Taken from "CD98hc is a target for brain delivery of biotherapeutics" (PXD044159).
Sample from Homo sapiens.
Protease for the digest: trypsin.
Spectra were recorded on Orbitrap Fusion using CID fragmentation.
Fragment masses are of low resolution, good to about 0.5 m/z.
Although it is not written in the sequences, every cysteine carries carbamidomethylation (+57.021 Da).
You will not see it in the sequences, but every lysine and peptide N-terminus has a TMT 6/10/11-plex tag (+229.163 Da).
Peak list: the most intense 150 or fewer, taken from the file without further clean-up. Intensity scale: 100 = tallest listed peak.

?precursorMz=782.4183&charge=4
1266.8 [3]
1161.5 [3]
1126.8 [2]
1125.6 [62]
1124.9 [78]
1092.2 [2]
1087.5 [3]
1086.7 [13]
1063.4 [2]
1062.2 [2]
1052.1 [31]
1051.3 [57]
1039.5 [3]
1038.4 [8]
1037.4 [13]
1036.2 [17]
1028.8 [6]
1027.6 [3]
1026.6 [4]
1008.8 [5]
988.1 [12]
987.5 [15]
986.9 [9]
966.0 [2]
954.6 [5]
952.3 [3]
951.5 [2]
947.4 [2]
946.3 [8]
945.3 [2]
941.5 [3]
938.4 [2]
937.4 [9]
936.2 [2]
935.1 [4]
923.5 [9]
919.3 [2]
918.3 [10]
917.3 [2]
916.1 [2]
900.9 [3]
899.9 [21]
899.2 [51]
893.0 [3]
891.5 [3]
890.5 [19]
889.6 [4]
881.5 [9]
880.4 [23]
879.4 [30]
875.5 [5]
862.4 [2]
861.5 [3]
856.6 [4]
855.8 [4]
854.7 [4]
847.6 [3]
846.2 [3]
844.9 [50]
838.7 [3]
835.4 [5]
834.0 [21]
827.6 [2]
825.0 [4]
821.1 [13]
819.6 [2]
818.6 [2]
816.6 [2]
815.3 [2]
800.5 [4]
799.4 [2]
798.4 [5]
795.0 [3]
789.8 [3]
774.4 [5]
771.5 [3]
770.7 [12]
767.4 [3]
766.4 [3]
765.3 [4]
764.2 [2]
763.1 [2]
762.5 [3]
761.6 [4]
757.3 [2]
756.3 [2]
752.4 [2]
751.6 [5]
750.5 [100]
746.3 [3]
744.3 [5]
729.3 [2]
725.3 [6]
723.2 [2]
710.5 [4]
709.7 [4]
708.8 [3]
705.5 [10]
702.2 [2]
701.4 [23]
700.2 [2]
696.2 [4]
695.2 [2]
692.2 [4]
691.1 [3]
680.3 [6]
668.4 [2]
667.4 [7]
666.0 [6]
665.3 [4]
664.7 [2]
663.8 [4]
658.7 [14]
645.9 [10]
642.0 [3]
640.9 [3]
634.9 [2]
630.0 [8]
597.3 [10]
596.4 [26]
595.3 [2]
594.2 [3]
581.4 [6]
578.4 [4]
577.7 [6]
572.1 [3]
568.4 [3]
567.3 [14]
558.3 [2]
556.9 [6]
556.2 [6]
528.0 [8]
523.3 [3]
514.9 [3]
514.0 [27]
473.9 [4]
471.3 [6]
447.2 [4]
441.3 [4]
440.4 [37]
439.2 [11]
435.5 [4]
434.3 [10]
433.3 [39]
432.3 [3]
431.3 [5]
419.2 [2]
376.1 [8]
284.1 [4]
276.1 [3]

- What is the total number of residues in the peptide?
  The peptide is 28 residues long.

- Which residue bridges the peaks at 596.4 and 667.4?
  The spacing of 71.0 matches alanine (A), whose residue mass is 71.0.

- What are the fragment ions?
  - y1 +K, 376.1
- y2 +G, 433.3
- y3 +Y, 596.4
- y4 +A, 667.4
- y6 +PD, 879.4
- y6(2+), 440.4
- y7 +F, 1026.6
- y7(2+), 514.0
- y15(2+), 899.2
- b3 +LGA, 471.3
- b9, 941.5
- b20(2+), 987.5
- b21(2+) +Q, 1051.3
- b22(2+) +F, 1124.9
- y15-H2O(2+), 890.5
- b9-H2O or b18(2+), 923.5
- y2+i, 434.3
- y3+i, 597.3
- y4+i, 668.4
- y7+i, 1027.6

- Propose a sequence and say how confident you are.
  LGALSGAAALGFASYGAHGAQFPDAYGK (very strong)

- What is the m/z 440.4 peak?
  m/z 440.4 is labelled y6(2+), which refers to the last 6 residues (PDAYGK), charge 2+.